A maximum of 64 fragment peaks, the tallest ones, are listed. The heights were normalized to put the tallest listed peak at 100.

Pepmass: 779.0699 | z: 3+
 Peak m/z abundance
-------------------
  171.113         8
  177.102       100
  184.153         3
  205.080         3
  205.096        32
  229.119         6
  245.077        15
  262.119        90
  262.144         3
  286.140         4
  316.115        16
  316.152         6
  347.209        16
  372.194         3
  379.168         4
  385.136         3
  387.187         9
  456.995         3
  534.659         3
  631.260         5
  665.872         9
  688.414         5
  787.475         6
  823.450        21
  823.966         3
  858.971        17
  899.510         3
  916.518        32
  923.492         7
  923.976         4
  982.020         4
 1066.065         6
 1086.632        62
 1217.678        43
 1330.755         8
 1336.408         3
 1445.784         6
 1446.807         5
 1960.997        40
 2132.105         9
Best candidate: GFGLDEASLDIMGIEVSRLNAK
Est. probability: 99%
Also possible: none
Modifications: none
Chemical formula: C101H167N27O34S
Error: -0.5 ppm
Share of listed intensity explained: 88%
From protein: Uridylate kinase (pyrH, A0A060HNM3)
Position in protein: 62-83
Precursor neutral mass: 2334.188 Da
Residues the ladder does not order: G1-F2, S8-L9, G13-I14, S17-K22
Assigned peaks: a2 at 177.10 | b3 at 262.12 | y10 at 1086.63 | y11 at 1217.68 | y18 at 1961.00 | y8 at 916.52 | b2 at 205.10 | y15++ at 823.45 | y16++ at 858.97 | DEA internal at 316.12 | DE internal at 245.08 | ASLD internal at 387.19 | y12++ at 665.87 | GL internal at 171.11 | y12 at 1330.76 | y17++ at 923.49 | SLD internal at 316.15 | y13 at 1445.78 | LD internal at 229.12 | y20++ at 1066.07 | y7 at 787.48 | y6 at 688.41 | GLD internal at 286.14 | y8-NH3 at 899.51

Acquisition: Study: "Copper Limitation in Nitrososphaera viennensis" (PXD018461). The biological source of the sample is Nitrososphaera viennensis EN76. Sample conditions: strain: EN76; material: cells; treatment: copper limitation (TETA chelator); time: 13 days; extract: TRIzol protein extract. The enzyme used for digestion was trypsin. Data were collected on Q Exactive Plus. Fragments with a clear isotope pattern were recalculated as singly charged ions.